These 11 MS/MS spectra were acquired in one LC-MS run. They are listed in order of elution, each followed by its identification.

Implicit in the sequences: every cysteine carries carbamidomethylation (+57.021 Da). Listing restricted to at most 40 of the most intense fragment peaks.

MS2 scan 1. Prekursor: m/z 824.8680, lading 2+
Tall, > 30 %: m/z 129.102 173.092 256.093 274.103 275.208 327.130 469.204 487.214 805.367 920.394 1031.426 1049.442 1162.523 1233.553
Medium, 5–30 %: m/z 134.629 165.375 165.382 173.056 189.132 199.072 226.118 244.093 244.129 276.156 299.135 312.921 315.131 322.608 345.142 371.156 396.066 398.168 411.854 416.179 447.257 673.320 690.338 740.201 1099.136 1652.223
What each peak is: {"1049.442": "y9", "256.093": "b3-18", "274.103": "b3", "129.102": "y1-18", "1233.553": "y11", "275.208": "y2", "805.367": "y7", "173.092": "int TA", "920.394": "y8", "327.130": "b4-18", "1162.523": "y10", "1031.426": "y9-18", "487.214": "b6", "469.204": "b6-18", "690.338": "y6", "244.129": "int DK", "447.257": "y4", "345.142": "b4", "673.320": "y6-17", "244.093": "int NE", "398.168": "b5-18", "173.056": "b2", "416.179": "b5"}
Call: GDTAAALEDDNEGDKK
Confidence: almost certain, 99%
Error: -0.6 ppm
Share of listed intensity explained: 76%
Protein's organism: Mus musculus

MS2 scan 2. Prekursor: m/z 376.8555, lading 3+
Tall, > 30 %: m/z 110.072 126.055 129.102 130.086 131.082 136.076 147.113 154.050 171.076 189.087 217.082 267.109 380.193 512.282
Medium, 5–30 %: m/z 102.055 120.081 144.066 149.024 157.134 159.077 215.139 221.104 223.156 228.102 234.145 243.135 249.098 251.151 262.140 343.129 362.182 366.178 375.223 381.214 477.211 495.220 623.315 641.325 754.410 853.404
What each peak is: {"189.087": "a2", "129.102": "y1-18", "110.072": "imm H", "147.113": "y1", "380.193": "int IEH", "130.086": "y1-17", "217.082": "b2", "512.282": "y4", "262.140": "y2", "102.055": "imm E", "641.325": "y5", "754.410": "y6", "375.223": "y3", "623.315": "y5-18", "366.178": "int HID", "362.182": "int IEH-18", "495.220": "int EHID"}
Call: SESAIEHIDK
Confidence: almost certain, 99%
Error: -1.1 ppm
Share of listed intensity explained: 48%
Protein's organism: Mus musculus

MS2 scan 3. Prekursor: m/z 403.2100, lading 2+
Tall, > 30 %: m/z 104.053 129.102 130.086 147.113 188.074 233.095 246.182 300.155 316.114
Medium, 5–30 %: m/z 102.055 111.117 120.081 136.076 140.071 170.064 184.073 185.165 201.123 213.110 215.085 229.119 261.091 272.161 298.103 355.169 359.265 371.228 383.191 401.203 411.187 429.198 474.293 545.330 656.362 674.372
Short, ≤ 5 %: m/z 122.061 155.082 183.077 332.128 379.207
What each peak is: {"104.053": "imm M", "147.113": "y1", "233.095": "a2", "246.182": "y2", "300.155": "int ADL", "130.086": "y1-17", "129.102": "y1-18", "316.114": "int EAD", "545.330": "y5", "674.372": "y6", "429.198": "int EADL", "261.091": "b2", "298.103": "int EAD-18", "359.265": "y3", "656.362": "y6-18", "229.119": "int DL", "102.055": "imm E", "474.293": "y4", "201.123": "int DL-28", "332.128": "b3"}
Call: MEADLVK
Confidence: almost certain, 99%
Error: +0.4 ppm
Share of listed intensity explained: 74%
Protein's organism: Mus musculus

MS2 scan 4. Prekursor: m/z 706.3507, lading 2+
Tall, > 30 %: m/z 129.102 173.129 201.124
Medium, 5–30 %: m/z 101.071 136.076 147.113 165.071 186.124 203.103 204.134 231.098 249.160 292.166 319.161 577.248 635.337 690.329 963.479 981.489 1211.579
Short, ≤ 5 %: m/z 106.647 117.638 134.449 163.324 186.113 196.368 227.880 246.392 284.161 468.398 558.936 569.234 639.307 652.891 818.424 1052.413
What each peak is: {"173.129": "a2", "129.102": "y1-18", "201.124": "b2", "204.134": "y2", "231.098": "int TE", "690.329": "y6", "1211.579": "y10", "203.103": "int TE-28", "147.113": "y1", "981.489": "y8", "577.248": "y5", "319.161": "y3", "292.166": "int YK", "136.076": "imm Y", "186.124": "y2-18", "963.479": "y8-18", "818.424": "y7", "284.161": "b3-18"}
Call: TVTEYKIEEDGK
Confidence: almost certain, 99%
Error: -0.7 ppm
Share of listed intensity explained: 81%
Protein's organism: Mus musculus

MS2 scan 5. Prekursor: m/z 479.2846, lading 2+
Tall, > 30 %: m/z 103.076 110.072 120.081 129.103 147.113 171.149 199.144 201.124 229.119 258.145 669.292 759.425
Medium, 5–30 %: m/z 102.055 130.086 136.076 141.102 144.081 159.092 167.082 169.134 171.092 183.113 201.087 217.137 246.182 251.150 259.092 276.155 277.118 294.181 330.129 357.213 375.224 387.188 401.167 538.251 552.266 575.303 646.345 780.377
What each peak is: {"171.149": "a2", "129.103": "y1-18", "147.113": "y1", "759.425": "y7", "199.144": "b2", "130.086": "y1-17", "246.182": "y2", "646.345": "y6", "401.167": "int AAEE", "575.303": "y5", "330.129": "int AEE", "102.055": "imm E", "357.213": "y3-18", "375.224": "y3"}
Call: VVLAAEEVK
Confidence: almost certain, 99%
Error: +0.4 ppm
Share of listed intensity explained: 40%
Protein's organism: Mus musculus

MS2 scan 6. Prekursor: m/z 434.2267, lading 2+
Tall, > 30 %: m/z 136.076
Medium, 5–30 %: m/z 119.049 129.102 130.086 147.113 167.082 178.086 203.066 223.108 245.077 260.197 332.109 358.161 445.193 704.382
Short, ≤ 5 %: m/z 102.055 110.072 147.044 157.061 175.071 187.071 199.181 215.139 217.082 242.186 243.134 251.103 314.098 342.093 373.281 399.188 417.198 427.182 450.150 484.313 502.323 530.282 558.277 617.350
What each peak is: {"136.076": "imm Y", "332.109": "int SDE", "704.382": "y6", "260.197": "y2", "147.113": "y1", "445.193": "int SDEL", "245.077": "int DE", "223.108": "a2", "203.066": "int SD", "130.086": "y1-17", "129.102": "y1-18", "358.161": "int DEL", "617.350": "y5", "373.281": "y3", "502.323": "y4", "243.134": "int EL", "102.055": "imm E", "242.186": "y2-18", "314.098": "int SDE-18", "484.313": "y4-18", "175.071": "int SD-28", "217.082": "int DE-28", "251.103": "b2", "215.139": "int EL-28"}
Call: YSDELLK
Confidence: almost certain, 99%
Error: +0.3 ppm
Share of listed intensity explained: 85%
Protein's organism: Mus musculus

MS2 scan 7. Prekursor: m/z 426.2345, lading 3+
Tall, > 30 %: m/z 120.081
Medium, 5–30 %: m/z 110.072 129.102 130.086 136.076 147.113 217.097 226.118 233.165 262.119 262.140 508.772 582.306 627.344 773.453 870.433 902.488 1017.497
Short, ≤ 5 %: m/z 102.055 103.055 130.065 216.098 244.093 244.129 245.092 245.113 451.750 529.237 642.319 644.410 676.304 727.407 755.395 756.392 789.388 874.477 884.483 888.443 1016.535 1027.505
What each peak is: {"120.081": "imm F", "130.086": "y1-17", "147.113": "y1", "233.165": "a2", "129.102": "y1-18", "262.140": "y2", "508.772": "y8^2", "582.306": "y9^2", "262.119": "int FN", "773.453": "y6", "529.237": "int NEER", "102.055": "imm E", "245.113": "y2-17", "789.388": "b6", "216.098": "int NE-28", "1016.535": "y8", "244.093": "int NE", "451.750": "y7^2", "244.129": "y2-18", "884.483": "y7-18", "644.410": "y5"}
Call: LFNEERLIDK
Confidence: almost certain, 99%
Error: -0.5 ppm
Share of listed intensity explained: 74%

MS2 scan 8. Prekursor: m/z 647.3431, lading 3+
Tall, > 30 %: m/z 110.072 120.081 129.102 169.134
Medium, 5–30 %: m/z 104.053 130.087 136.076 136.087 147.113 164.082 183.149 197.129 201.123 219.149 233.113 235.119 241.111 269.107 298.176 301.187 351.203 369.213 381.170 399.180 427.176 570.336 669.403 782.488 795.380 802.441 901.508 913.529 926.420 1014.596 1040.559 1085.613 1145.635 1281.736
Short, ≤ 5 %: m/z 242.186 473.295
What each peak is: {"110.072": "imm H", "104.053": "imm M", "399.180": "a4", "427.176": "b4", "901.508": "y8", "802.441": "y7", "233.113": "y2", "298.176": "int PVT", "795.380": "b8", "369.213": "int PVTA", "1014.596": "y9", "926.420": "b9", "1145.635": "y10"}
Call: ASMHPVTAMLVGRDLKVD
Confidence: highly likely, 90%
Error: +2.8 ppm
Share of listed intensity explained: 44%
Protein's organism: Mus musculus

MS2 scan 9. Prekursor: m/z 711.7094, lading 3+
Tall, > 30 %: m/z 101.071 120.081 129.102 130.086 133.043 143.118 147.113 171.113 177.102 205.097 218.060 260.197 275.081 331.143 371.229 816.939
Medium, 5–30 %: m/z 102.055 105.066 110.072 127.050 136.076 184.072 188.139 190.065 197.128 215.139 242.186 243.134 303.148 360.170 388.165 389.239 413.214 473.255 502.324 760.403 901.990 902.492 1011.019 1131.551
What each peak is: {"133.043": "imm C(cam)", "129.102": "y1-18", "147.113": "y1", "260.197": "y2", "331.143": "b3", "130.086": "y1-17", "218.060": "int GC", "371.229": "y3-18", "171.113": "b2", "101.071": "imm Q", "816.939": "y13^2", "143.118": "a2", "275.081": "int GCG", "902.492": "y15^2+i", "388.165": "b4", "303.148": "a3", "136.076": "imm Y", "389.239": "y3", "760.403": "y12^2", "102.055": "imm E", "901.990": "y15^2", "360.170": "a4", "215.139": "int IE-28", "502.324": "y4", "243.134": "int IE", "190.065": "int GC-28", "242.186": "y2-18"}
Call: LGCGILNYREQAQQIELK
Confidence: almost certain, 99%
Error: +0.7 ppm
Share of listed intensity explained: 72%
Protein's organism: Mus musculus

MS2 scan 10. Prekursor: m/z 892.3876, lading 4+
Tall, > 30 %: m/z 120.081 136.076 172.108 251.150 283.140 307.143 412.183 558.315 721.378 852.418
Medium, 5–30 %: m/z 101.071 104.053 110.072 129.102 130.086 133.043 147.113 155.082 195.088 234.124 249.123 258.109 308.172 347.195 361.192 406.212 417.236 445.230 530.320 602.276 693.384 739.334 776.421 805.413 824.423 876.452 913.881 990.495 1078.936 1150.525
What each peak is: {"852.418": "b7", "283.140": "int PGQ", "307.143": "y2", "721.378": "b6", "120.081": "imm F", "558.315": "b5", "412.183": "int PGQE", "251.150": "b2", "136.076": "imm Y", "445.230": "b4", "308.172": "b3", "1150.525": "y9", "101.071": "imm Q", "824.423": "a7", "361.192": "b6^2", "805.413": "y6", "110.072": "imm H", "530.320": "a5", "133.043": "imm C(cam)", "195.088": "int HG", "693.384": "a6", "913.881": "y14^2", "129.102": "y1-18", "990.495": "y8", "155.082": "int PG", "147.113": "y1", "417.236": "a4", "258.109": "int QE", "406.212": "y3", "876.452": "y7", "249.123": "int FT", "104.053": "imm M", "130.086": "y1-17", "1078.936": "y17^2"}
Call: LHGHLYMPGQEFTNDCEQCVCNAGRWVCK
Confidence: almost certain, 99%
Error: +0.2 ppm
Share of listed intensity explained: 89%
Protein's organism: Mus musculus

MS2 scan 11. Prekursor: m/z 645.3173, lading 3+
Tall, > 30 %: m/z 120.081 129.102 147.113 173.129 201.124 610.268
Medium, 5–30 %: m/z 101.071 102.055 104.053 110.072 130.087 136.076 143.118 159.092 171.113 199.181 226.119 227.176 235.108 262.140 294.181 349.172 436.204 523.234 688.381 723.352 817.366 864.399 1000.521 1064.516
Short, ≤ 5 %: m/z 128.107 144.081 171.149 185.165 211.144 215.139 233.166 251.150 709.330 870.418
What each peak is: {"173.129": "a2", "120.081": "imm F", "129.102": "y1-18", "610.268": "y6", "201.124": "b2", "147.113": "y1", "104.053": "imm M", "130.087": "y1-17", "723.352": "y7", "523.234": "y5", "688.381": "b6", "262.140": "y2", "1000.521": "b9-64", "436.204": "y4", "1064.516": "b9", "349.172": "y3", "870.418": "y8"}
Call: SLARLM[+15.9949]FNDFLSSSSDK
Confidence: almost certain, 99%
Error: +2.6 ppm
Share of listed intensity explained: 71%
Protein's organism: Mus musculus

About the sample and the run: Organism of origin: Mus musculus. The proteins had been digested by trypsin. Fragmentation was done with HCD.